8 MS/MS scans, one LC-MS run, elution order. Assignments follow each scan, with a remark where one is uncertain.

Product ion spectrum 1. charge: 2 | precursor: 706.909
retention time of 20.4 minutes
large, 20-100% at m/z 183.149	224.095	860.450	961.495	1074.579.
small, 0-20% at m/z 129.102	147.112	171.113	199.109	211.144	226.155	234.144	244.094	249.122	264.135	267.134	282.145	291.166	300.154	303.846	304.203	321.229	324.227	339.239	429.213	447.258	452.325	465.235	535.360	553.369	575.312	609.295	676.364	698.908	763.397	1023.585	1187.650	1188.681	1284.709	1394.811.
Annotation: y1 = 147.112; y2 = 234.144; y3 = 291.166; y5 = 447.258; y7 = 575.312; y8 = 676.364; y9 = 763.397; y10 = 860.450; y11 = 961.495; y12 = 1074.579; y13 = 1187.650; y14 = 1284.709; b2 = 226.155; b3 = 339.239; b4 = 452.325; b5 = 553.369; b11 = 1023.585; y1-H2O = 129.102; b3-H2O = 321.229; b5-H2O = 535.360; internal TP-CO = 171.113; internal PI-CO = 183.149; internal TP = 199.109; internal PI = 211.144; internal PIL = 324.227
Peptide candidates: {"KPILTPSTGAGVGSK": "near certain"}

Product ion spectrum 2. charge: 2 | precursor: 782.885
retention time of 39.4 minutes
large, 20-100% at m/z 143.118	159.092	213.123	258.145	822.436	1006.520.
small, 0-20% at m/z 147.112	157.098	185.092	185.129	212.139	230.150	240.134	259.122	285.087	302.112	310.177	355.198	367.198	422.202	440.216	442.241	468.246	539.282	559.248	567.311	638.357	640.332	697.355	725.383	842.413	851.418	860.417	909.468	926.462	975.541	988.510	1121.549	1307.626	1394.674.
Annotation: y1 = 147.112; y2 = 310.177; y3 = 367.198; y4 = 468.246; y5 = 567.311; y6 = 638.357; y7 = 725.383; y8 = 822.436; y9 = 909.468; y10 = 1006.520; y11 = 1121.549; y12 = 1307.626; b2 = 258.145; b4 = 559.248; y10-H2O = 988.510; b2-H2O = 240.134; a1 = 143.118; a2 = 230.150; internal PS-CO = 157.098; internal PS = 185.092; internal WD = 302.112; internal PSAV = 355.198; internal PSPSA = 440.216; internal PSPSAV = 539.282; imm(W) = 159.092
Peptide candidates: {"[Carbamidomethyl]-LSWDPSPSAVTGYK": "likely"}

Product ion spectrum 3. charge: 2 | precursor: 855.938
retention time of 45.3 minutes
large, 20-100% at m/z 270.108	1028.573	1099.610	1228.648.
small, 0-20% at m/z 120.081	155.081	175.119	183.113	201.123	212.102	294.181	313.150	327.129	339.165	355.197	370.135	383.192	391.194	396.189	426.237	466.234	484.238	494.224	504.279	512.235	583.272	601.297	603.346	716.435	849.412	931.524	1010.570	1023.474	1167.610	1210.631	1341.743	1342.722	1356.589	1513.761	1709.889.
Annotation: none made
Peptide candidates: no reliable match

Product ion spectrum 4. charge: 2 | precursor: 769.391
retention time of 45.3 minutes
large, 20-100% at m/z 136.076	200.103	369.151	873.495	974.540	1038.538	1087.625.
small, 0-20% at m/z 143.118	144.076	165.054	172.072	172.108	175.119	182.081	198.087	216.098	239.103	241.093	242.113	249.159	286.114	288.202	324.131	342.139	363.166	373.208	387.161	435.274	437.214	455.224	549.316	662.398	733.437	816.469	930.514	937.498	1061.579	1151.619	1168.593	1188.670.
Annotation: y1 = 175.119; y2 = 288.202; y3 = 435.274; y4 = 549.316; y5 = 662.398; y6 = 733.437; y8 = 937.498; y9 = 1038.538; y10 = 1151.619; b2 = 172.072; b3 = 286.114; b4 = 387.161; y7-CH4SO = 816.469; y8-CH4SO = 873.495; y9-CH4SO = 974.540; y10-CH4SO = 1087.625; y11-CH4SO = 1188.670; b4-H2O = 369.151; a2 = 144.076; internal TLTG = 373.208
Peptide candidates: {"[Carbamidomethyl]-GGNTLTGM[Oxidation]ALNFIR": "likely"}

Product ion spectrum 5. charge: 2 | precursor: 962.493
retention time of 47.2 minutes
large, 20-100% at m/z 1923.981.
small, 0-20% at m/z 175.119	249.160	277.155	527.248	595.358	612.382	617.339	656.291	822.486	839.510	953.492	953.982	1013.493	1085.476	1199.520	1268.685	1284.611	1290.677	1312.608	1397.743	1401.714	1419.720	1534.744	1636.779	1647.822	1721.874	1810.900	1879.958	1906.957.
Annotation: y1 = 175.119; y5 = 612.382; y7 = 839.510; y11 = 1268.685; y12 = 1419.720; y13 = 1534.744; y14 = 1647.822; y15 = 1810.900; b2 = 277.155; b5 = 656.291; b9 = 1085.476; b10 = 1199.520; b11 = 1312.608; b14 = 1636.779; y5-NH3 = 595.358; y7-NH3 = 822.486; y12-H2O = 1401.714; a2 = 249.160; a11 = 1284.611; p-H2O 2+ = 953.492; p-NH3 2+ = 953.982; p = 1923.981
Peptide candidates: {"LYIDETVNDNIPLNLR and a sodium ion in place of a proton (+21.982 Da), position not fixed by the fragments": "very likely"}

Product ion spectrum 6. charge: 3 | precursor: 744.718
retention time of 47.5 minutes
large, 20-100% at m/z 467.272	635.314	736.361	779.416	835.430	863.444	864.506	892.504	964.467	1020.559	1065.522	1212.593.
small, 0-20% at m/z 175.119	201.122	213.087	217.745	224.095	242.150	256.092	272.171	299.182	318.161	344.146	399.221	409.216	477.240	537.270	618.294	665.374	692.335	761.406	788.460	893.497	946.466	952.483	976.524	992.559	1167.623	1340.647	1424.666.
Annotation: y1 = 175.119; y3 = 409.216; y5 = 635.314; y5 2+ = 318.161; y6 = 736.361; y7 = 835.430; y8 = 964.467; y9 = 1065.522; y10 = 1212.593; y11 = 1340.647; b2 = 299.182; b4 = 467.272; b6 = 665.374; b7 = 779.416; b8 = 892.504; b9 = 1020.559; b10 = 1167.623; y5-NH3 = 618.294; y8-H2O = 946.466; b7-H2O = 761.406; a8 = 864.506; a9 = 992.559; internal VT = 201.122; internal LQ = 242.150
Peptide candidates: {"[Carbamyl]-RVPAPTNLQFTEVTPESFR": "very likely"}

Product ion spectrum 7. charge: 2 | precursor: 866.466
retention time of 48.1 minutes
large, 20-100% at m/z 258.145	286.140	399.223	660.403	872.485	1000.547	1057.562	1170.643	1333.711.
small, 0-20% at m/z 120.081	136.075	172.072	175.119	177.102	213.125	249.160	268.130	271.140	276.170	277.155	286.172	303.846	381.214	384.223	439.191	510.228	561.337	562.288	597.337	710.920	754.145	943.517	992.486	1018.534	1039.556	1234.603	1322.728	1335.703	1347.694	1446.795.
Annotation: y1 = 175.119; y2 = 276.170; y5 = 561.337; y6 = 660.403; y8 = 872.485; y9 = 943.517; y10 = 1000.547; y11 = 1057.562; y12 = 1170.643; y13 = 1333.711; y14 = 1446.795; b2 = 286.140; b3 = 399.223; b4 = 562.288; y11-H2O = 1039.556; b2-H2O = 268.130; b3-H2O = 381.214; a2 = 258.145; internal IY-CO = 249.160; internal IY = 277.155; imm(Y) = 136.075
Peptide candidates: {"[Carbamidomethyl]-DIIYIGGAPDVATLTR": "toss-up", "D[Carbamidomethyl]IIYIGGAPDVATLTR": "long shot"}
The fragments leave the site open.

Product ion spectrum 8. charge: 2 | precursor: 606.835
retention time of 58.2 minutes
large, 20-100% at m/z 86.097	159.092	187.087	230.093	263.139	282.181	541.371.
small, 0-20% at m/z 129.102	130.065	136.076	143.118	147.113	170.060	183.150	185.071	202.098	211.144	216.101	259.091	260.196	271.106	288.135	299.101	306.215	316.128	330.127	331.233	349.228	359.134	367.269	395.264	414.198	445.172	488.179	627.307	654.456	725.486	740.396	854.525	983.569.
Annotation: y1 = 147.113; y2 = 260.196; y3 = 331.233; y5 = 541.371; y6 = 654.456; y7 = 725.486; y8 = 854.525; y9 = 983.569; b1 = 230.093; b2 = 359.134; b3 = 488.179; y1-H2O = 129.102; a1 = 202.098; internal IP-CO = 183.150; internal IP = 211.144; internal EE = 259.091; internal AIP = 282.181; internal EEA = 330.127; internal AIPL = 395.264; imm(L/I) = 86.097; imm(W) = 159.092
Peptide candidates: {"[Carbamyl]-WEEAIPLALK": "very likely"}

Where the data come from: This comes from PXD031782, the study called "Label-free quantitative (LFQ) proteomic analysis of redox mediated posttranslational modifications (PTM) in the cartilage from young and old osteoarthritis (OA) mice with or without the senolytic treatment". The sample was sourced from Mus musculus. The study asks whether intra-articular senolytic treatment (UBX0101, a p53/MDM2 interaction inhibitor) changes oxidative post-translational modifications (advanced glycation and lipoxidation end products) and protein abundance in knee joint cartilage of young and aged mice with surgically induced osteoarthritis. Young (10 week) and aged (19 month) male mice received anterior cruciate ligament transection and then vehicle or UBX0101 injections, and cartilage proteins were analysed by label-free proteomics. Peptides were produced with trypsin as the protease. Instrument of acquisition: Q Exactive HF.